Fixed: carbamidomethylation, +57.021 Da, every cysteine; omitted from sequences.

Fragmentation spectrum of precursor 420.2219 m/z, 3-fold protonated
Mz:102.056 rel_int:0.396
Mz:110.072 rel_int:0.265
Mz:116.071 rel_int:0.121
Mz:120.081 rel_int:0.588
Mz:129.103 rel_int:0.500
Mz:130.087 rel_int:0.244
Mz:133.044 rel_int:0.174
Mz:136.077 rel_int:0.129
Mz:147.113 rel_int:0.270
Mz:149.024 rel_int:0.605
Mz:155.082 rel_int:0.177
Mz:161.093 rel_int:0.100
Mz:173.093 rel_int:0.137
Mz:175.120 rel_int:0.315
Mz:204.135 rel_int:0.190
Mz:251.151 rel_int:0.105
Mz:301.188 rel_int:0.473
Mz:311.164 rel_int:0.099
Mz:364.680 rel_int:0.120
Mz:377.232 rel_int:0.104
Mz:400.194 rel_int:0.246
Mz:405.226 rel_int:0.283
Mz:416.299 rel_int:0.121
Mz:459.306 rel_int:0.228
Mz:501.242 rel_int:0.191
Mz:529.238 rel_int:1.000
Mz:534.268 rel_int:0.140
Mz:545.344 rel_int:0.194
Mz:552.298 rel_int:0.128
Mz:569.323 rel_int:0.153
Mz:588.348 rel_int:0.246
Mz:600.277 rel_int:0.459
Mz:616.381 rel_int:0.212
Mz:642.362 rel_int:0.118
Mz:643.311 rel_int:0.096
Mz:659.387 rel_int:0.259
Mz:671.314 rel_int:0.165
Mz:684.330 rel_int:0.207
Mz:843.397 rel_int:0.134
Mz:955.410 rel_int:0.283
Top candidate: RENEAAELK[+43.0058]R [probable, 85%]; something else [outside chance, 15%]
Modified residues: carbamylation on K9
Monoisotopic mass: 1257.6426 Da
Mass error: +1.0 ppm
Explained intensity: 36%
Bond coverage: 6 of 9
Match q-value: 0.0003
Protein match: Translation initiation factor IF-2 (infB, Q9ZF25)
Residues: 178-187
Taxon: Enterobacter cloacae
Measured neutral mass: 1257.644 Da
Stretches of unproven order: R1-N3, L8-K9
Identified fragments: {"b4": 529.238, "b5": 600.277, "imm(E)": 102.056, "y1": 175.120, "y5": 659.387, "b3": 400.194, "y4": 588.348, "y3": 459.306, "a4": 501.242, "b6": 671.314, "y5-NH3": 642.362}

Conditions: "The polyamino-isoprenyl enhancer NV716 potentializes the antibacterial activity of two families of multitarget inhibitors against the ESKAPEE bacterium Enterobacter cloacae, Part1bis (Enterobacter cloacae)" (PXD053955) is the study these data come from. Species sampled: Enterobacter cloacae. Recorded for this sample: strain: ATCC 23355; material: cell lysate; extract: streptavidin enrichment of click-labelled proteins. Protease: trypsin. The measurements were made on Q Exactive Plus. Fragments with a clear isotope pattern were recalculated as singly charged ions.